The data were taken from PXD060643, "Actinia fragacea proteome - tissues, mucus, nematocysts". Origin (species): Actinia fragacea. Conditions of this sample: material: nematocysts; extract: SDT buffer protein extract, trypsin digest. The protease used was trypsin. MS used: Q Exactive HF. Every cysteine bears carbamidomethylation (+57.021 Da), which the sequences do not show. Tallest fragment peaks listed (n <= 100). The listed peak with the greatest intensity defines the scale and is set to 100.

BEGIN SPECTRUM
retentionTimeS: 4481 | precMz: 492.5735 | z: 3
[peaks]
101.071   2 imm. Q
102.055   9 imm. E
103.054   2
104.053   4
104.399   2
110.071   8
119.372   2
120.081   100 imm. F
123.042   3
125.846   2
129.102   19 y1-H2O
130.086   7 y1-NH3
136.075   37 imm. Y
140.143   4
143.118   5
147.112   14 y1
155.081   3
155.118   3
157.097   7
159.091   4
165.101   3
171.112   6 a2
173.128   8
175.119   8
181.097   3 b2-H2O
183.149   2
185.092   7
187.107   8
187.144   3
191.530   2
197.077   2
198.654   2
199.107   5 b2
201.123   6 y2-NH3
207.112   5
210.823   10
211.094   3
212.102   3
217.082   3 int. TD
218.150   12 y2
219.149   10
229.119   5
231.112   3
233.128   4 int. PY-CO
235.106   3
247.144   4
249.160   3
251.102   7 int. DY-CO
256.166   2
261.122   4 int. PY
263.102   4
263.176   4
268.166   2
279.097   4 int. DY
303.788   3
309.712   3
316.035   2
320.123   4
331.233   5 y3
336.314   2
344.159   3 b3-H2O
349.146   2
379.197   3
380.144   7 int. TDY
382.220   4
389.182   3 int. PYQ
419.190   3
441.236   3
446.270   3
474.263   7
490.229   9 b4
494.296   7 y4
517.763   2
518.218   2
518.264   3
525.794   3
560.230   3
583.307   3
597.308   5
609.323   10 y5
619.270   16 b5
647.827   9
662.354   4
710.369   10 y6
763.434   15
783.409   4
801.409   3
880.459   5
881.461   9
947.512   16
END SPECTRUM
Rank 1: TPYQEFTDYLAK
Estimated confidence: 99%
Mods: none
Precursor error: +0.4 ppm
Intensity explained: 53%
Cleavages seen: 9 of 11
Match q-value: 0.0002
Order not shown by the fragments: T1-P2, Y3-Q4